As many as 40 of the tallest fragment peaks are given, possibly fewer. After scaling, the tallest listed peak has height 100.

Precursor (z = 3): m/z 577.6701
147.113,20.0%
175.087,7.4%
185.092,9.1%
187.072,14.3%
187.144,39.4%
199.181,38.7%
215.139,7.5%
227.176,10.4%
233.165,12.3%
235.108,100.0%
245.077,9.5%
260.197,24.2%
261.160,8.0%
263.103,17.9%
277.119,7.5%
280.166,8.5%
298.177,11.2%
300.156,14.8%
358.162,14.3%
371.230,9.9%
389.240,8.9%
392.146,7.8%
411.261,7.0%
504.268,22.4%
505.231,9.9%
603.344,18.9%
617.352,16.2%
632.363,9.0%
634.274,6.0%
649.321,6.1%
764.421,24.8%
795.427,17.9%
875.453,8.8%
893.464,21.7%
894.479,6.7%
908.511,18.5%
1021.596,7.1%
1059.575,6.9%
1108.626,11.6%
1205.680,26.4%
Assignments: 147.113 y1, 260.197 y2, 389.240 y3, 504.268 y4, 632.363 y5, 795.427 y6, 908.511 y7, 1021.596 y8, 1108.626 y9, 1205.680 y10, 603.344 y10^2, 227.176 b2, 371.230 y3-H2O, 199.181 a2, 280.166 int LPS-H2O, 298.177 int LPS, 300.156 int LGE, 358.162 int DEL, 411.261 int LPSI
First choice: LLGELPSIIYKDELK [low] or LIGELPSIIYKDELK [low]

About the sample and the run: The sample under study is from Fusobacterium nucleatum subsp. nucleatum ATCC 23726. Sample details: strain: ATCC 23726; material: cells; genome: NZ_CP028109.1. Protein cleavage by trypsin. Instrument = Orbitrap Fusion; fragmentation = HCD.